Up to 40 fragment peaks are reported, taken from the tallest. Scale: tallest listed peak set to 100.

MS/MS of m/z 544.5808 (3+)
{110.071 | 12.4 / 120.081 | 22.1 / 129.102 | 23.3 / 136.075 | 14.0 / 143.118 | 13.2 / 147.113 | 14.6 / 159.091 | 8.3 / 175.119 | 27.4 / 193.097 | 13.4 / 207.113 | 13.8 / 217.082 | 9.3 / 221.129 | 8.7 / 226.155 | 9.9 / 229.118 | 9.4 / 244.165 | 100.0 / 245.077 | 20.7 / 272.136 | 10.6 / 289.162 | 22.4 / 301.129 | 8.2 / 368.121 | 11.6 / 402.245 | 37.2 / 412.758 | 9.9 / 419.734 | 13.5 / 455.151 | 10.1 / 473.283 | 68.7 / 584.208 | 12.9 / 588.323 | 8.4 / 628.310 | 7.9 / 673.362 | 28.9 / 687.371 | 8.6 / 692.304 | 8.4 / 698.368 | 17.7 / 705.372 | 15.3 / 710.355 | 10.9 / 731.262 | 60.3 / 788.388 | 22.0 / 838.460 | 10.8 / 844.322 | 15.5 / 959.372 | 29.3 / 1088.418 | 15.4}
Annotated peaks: 473.28 (y4), 731.26 (b6), 402.25 (y3), 959.37 (b8), 673.36 (y6), 175.12 (y1), 289.16 (y2), 120.08 (imm. F), 788.39 (y7), 245.08 (internal DE), 1088.42 (b9), 584.21 (b5-H2O), 110.07 (imm. H), 368.12 (b3), 272.14 (y2-NH3), 455.15 (b4), 229.12 (internal LD), 217.08 (internal DE-CO)
Possible identities:
1) DDHSFELDEAALNR (0.99)
Monoisotopic mass: 1630.7223 Da | Precursor mass error: -1.1 ppm | Intensity explained: 55% | Protein: Atlastin-1 (Atl1, Q8BH66) | Protein positions: 42-55 | Protein's organism: Mus musculus | Stretches of unproven order: D1-H3, F5-E6

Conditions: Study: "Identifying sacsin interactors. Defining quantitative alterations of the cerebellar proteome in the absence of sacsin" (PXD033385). The study's record names Homo sapiens and Mus musculus. The sample: strain: C57BL/6; material: cerebellum; genotype: Sacs knockout; extract: whole tissue lysate (8 M urea); method: Orbitrap Exploris 480. Digestion was done with trypsin. MS2 fragmentation method: HCD.